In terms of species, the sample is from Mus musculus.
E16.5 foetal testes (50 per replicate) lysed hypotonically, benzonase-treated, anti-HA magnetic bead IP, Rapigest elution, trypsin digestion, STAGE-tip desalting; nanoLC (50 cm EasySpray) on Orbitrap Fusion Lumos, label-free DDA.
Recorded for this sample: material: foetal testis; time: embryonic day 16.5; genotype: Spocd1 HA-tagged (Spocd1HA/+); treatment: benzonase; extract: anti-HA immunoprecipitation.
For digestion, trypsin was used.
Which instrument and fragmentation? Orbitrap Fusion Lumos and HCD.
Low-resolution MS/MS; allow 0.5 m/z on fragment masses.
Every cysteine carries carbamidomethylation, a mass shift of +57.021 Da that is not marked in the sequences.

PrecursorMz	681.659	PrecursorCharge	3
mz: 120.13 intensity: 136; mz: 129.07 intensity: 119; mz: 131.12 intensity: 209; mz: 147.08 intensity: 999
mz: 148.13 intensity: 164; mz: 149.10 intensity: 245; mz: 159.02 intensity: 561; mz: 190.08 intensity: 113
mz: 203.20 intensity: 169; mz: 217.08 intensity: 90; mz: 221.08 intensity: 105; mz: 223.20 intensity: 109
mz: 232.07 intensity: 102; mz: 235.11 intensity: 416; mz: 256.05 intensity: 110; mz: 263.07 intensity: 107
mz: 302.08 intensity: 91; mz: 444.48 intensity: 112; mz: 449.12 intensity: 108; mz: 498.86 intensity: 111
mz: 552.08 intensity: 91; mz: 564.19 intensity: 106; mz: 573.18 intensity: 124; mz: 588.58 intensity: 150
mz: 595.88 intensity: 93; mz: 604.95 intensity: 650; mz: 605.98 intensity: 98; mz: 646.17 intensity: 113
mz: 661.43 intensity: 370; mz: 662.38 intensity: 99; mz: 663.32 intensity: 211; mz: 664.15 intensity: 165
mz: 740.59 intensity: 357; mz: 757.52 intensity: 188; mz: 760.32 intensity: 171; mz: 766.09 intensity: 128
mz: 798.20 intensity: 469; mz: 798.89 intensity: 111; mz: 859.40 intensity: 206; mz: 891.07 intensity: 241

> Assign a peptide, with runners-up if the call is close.
DFWDSAIPDHVVPEM[Oxidation]LR
Match confidence: near certain

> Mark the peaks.
y6: 760.32
y7: 859.40
y8++: 498.86
y10++: 604.95
y14++: 798.20
y15++: 891.07
b2: 263.07
b3: 449.12
y10-H2O++: 595.88
a2: 235.11
y4 or b4: 564.19
y5 or y11++: 661.43
y13++ or b13++: 740.59
imm F: 120.13
imm W: 159.02

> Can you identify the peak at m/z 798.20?
That peak, m/z 798.20, is y14++: the last 14 residues (DSAIPDHVVPEMLR), charge 2+.

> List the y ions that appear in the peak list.
y6, y7, y8, y10, y14 and y15.